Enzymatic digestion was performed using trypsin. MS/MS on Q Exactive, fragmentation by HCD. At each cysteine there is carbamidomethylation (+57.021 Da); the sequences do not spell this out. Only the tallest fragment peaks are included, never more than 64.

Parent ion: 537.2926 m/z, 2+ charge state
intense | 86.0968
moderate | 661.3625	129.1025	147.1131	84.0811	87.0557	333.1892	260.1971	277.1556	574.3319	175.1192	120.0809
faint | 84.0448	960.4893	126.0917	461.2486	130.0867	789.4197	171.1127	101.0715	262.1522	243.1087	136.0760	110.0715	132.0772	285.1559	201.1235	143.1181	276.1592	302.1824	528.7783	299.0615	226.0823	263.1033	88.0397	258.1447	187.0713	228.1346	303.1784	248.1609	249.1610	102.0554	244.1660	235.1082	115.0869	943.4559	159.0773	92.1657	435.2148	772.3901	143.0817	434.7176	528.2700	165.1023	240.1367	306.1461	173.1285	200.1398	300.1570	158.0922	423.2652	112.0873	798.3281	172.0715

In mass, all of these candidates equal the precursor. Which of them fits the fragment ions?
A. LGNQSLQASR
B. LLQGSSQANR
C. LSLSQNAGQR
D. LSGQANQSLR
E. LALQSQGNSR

Answer: A

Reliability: confident
What each peak is:
84.04  immonium Q-NH3
86.10  immonium L/I
87.06  immonium N
101.07  immonium Q
112.09  immonium R-NH3
143.12  a2
158.09  y1-NH3
171.11  b2
175.12  y1
262.15  y2
285.16  b3
333.19  y3
461.25  y4
528.78  precursor-NH3(2+)
574.33  y5
661.36  y6
772.39  y7-NH3
789.42  y7
943.46  y9-NH3
960.49  y9